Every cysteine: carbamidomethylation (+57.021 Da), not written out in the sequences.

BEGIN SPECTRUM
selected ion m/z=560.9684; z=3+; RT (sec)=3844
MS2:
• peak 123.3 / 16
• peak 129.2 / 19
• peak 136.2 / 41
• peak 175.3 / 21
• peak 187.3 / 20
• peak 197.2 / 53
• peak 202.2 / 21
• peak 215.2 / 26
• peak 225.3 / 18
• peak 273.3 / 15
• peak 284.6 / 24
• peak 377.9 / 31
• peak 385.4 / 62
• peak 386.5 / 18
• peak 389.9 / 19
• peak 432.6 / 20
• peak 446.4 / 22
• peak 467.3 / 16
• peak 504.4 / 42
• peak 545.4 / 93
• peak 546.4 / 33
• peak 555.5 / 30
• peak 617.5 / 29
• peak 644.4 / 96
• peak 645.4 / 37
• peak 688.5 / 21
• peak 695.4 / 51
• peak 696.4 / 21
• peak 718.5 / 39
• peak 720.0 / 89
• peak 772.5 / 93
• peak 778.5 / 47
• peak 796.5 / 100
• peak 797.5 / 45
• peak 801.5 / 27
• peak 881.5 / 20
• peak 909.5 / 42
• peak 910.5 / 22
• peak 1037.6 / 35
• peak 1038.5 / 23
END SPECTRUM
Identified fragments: [(129.2, "a1"), (136.2, "Imm-Y"), (175.3, "y1"), (273.3, "y4^2+"), (385.4, "y3"), (386.5, "y3 iso1"), (389.9, "b6-H2O^2+"), (446.4, "b7-H2O^2+"), (467.3, "b3"), (545.4, "y4"), (546.4, "y4 iso1"), (644.4, "y5"), (645.4, "y5 iso1"), (688.5, "b11-H2O^2+"), (695.4, "b5"), (696.4, "b5 iso1"), (772.5, "y6"), (778.5, "b6-H2O"), (796.5, "b6"), (797.5, "b6 iso1"), (909.5, "b7"), (910.5, "b7 iso1"), (1037.6, "b8"), (1038.5, "b8 iso1")]
Potential peptides:
1) RFYIDTLQVCPLR, 99%
Intensity explained: 66%; Bond coverage: 8 of 12; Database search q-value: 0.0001; Measured neutral mass: 1679.883 Da

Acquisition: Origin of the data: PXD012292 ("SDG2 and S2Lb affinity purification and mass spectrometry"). Sample from Arabidopsis thaliana. Recorded for this sample: material: seedlings; time: 10 days old. Protease for the digest: trypsin. Data acquired on Orbitrap Fusion. The fragment scans are low resolution (about ±0.5 m/z).